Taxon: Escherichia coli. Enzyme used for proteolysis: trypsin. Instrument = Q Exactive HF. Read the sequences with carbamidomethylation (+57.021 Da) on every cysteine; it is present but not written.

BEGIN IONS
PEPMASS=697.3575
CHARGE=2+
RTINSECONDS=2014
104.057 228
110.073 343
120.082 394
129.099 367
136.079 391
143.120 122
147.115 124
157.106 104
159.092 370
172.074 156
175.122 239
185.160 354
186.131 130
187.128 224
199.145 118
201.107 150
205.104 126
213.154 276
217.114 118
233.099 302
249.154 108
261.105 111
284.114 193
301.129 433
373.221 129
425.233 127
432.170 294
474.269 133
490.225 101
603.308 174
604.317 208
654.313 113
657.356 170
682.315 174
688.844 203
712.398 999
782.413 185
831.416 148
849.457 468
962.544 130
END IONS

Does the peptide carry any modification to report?
No modifications to list.

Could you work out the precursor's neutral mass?
1392.700 Da = 2 × (m/z − 1.00728).

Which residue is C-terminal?
Arginine, symbol R.

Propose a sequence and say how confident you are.
WNMLHPLETPR
Match probability: 0.99

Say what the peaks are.
110.073 [Imm-H], 159.092 [Imm-W], 175.122 [y1], 301.129 [b2], 373.221 [y3], 425.233 [y7^2], 432.170 [b3], 604.317 [y10^2], 682.315 [b5], 688.844 [precursor-NH3^2], 712.398 [y6], 849.457 [y7], 962.544 [y8]

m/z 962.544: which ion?
At m/z 962.544: y8, corresponding to the last 8 residues (LHPLETPR), charge 1+.

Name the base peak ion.
m/z 712.398 = y6; the last 6 residues (PLETPR), charge 1+.